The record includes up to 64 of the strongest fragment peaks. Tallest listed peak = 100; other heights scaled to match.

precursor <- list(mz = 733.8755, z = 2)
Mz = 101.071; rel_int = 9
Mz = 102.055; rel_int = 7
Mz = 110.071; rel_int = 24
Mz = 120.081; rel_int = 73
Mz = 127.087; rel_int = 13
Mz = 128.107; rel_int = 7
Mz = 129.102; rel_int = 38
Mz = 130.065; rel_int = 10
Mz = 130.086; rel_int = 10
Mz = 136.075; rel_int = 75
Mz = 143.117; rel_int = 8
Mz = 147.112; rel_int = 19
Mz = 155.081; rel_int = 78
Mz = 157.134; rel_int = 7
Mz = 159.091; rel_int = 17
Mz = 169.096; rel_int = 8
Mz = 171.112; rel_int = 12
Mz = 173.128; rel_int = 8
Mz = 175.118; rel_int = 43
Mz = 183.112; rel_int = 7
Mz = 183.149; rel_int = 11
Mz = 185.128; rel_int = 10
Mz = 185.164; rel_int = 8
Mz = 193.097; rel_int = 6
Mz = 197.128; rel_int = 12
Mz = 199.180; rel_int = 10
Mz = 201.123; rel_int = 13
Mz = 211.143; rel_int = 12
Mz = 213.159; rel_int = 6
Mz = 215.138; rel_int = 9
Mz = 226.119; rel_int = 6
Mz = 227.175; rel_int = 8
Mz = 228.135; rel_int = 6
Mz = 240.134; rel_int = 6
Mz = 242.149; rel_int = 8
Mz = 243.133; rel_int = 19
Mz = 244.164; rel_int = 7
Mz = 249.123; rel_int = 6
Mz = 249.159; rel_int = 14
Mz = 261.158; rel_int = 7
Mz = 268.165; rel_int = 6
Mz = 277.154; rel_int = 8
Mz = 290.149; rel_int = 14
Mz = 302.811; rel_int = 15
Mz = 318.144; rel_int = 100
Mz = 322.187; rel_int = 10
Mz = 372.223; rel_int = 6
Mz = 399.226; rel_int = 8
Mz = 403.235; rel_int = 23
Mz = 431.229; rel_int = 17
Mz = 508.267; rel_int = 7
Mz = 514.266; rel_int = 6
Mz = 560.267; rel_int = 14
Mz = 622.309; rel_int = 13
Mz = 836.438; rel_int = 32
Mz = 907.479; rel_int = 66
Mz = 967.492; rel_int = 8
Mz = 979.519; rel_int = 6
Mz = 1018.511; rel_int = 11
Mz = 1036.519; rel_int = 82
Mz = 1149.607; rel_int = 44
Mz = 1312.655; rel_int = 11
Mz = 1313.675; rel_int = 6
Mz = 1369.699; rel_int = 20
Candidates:
- PGYLEATLNWFR - 0.99
Modified residues: none; Intensity explained: 70%; Bond coverage: 10 of 11; From protein: Inorganic pyrophosphatase 2, mitochondrial (Ppa2, Q91VM9); Protein positions: 223-234
Explained peaks:
Mz = 101.071; rel_int = 9; assignment = ?
Mz = 102.055; rel_int = 7; assignment = imm E
Mz = 110.071; rel_int = 24; assignment = ?
Mz = 120.081; rel_int = 73; assignment = imm F
Mz = 127.087; rel_int = 13; assignment = a2
Mz = 128.107; rel_int = 7; assignment = ?
Mz = 129.102; rel_int = 38; assignment = ?
Mz = 130.065; rel_int = 10; assignment = ?
Mz = 130.086; rel_int = 10; assignment = ?
Mz = 136.075; rel_int = 75; assignment = imm Y
Mz = 143.117; rel_int = 8; assignment = ?
Mz = 147.112; rel_int = 19; assignment = ?
Mz = 155.081; rel_int = 78; assignment = b2
Mz = 157.134; rel_int = 7; assignment = ?
Mz = 159.091; rel_int = 17; assignment = imm W
Mz = 169.096; rel_int = 8; assignment = ?
Mz = 171.112; rel_int = 12; assignment = ?
Mz = 173.128; rel_int = 8; assignment = ?
Mz = 175.118; rel_int = 43; assignment = y1
Mz = 183.112; rel_int = 7; assignment = ?
Mz = 183.149; rel_int = 11; assignment = ?
Mz = 185.128; rel_int = 10; assignment = ?
Mz = 185.164; rel_int = 8; assignment = ?
Mz = 193.097; rel_int = 6; assignment = ?
Mz = 197.128; rel_int = 12; assignment = internal TL-H2O
Mz = 199.180; rel_int = 10; assignment = ?
Mz = 201.123; rel_int = 13; assignment = ?
Mz = 211.143; rel_int = 12; assignment = ?
Mz = 213.159; rel_int = 6; assignment = ?
Mz = 215.138; rel_int = 9; assignment = internal TL
Mz = 226.119; rel_int = 6; assignment = ?
Mz = 227.175; rel_int = 8; assignment = ?
Mz = 228.135; rel_int = 6; assignment = internal LN
Mz = 240.134; rel_int = 6; assignment = ?
Mz = 242.149; rel_int = 8; assignment = ?
Mz = 243.133; rel_int = 19; assignment = internal LE
Mz = 244.164; rel_int = 7; assignment = ?
Mz = 249.123; rel_int = 6; assignment = ?
Mz = 249.159; rel_int = 14; assignment = internal YL-CO
Mz = 261.158; rel_int = 7; assignment = ?
Mz = 268.165; rel_int = 6; assignment = ?
Mz = 277.154; rel_int = 8; assignment = internal YL
Mz = 290.149; rel_int = 14; assignment = a3
Mz = 302.811; rel_int = 15; assignment = ?
Mz = 318.144; rel_int = 100; assignment = b3
Mz = 322.187; rel_int = 10; assignment = y2
Mz = 372.223; rel_int = 6; assignment = ?
Mz = 399.226; rel_int = 8; assignment = ?
Mz = 403.235; rel_int = 23; assignment = a4
Mz = 431.229; rel_int = 17; assignment = b4
Mz = 508.267; rel_int = 7; assignment = y3
Mz = 514.266; rel_int = 6; assignment = ?
Mz = 560.267; rel_int = 14; assignment = b5
Mz = 622.309; rel_int = 13; assignment = y4
Mz = 836.438; rel_int = 32; assignment = y6
Mz = 907.479; rel_int = 66; assignment = y7
Mz = 967.492; rel_int = 8; assignment = ?
Mz = 979.519; rel_int = 6; assignment = ?
Mz = 1018.511; rel_int = 11; assignment = y8-H2O
Mz = 1036.519; rel_int = 82; assignment = y8
Mz = 1149.607; rel_int = 44; assignment = y9
Mz = 1312.655; rel_int = 11; assignment = y10
Mz = 1313.675; rel_int = 6; assignment = ?
Mz = 1369.699; rel_int = 20; assignment = y11

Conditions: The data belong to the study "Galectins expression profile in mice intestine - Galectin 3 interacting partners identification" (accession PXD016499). The sample is from Mus musculus. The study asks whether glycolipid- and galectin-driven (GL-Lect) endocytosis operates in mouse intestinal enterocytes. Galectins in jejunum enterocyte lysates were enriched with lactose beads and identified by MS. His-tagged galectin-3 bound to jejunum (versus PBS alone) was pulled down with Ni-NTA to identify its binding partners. The sample: strain: C57BL/6; material: jejunum enterocytes. The proteins underwent trypsin digestion. Fragmentation = HCD.